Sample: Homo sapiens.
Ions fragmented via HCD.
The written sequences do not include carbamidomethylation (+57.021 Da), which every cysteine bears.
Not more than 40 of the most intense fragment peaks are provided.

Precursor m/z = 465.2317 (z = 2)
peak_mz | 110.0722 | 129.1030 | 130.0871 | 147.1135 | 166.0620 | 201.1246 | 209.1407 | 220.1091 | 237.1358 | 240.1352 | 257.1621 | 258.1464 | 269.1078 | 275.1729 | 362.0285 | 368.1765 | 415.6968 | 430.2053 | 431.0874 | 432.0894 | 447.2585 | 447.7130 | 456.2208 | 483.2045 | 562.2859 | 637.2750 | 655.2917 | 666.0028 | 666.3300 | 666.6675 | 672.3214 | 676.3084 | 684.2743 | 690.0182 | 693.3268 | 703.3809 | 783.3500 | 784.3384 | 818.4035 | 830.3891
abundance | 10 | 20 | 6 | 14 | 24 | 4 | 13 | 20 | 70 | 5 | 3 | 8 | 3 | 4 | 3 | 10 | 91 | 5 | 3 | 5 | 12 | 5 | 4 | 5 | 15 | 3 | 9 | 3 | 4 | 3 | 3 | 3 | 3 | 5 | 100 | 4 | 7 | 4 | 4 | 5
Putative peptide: VHMDTAQK (0.99)
Mods: none
Formula: C38H64N12O13S
Theoretical neutral mass: 928.4437 Da
From protein: Calcium/calmodulin-dependent protein kinase type IV (CAMK4, Q16566)
Organism: Homo sapiens
Stretches of unproven order: T5-A6
Ions assigned:
110.0722 → imm H
129.1030 → y1-H2O
130.0871 → y1-NH3
147.1135 → y1
209.1407 → a2
237.1358 → b2
257.1621 → y2-H2O
258.1464 → y2-NH3
269.1078 → int(HM)
275.1729 → y2
368.1765 → b3
415.6968 → y7^2
447.2585 → y4
483.2045 → b4
562.2859 → y5
637.2750 → b6-H2O
655.2917 → b6
693.3268 → y6
783.3500 → b7
830.3891 → y7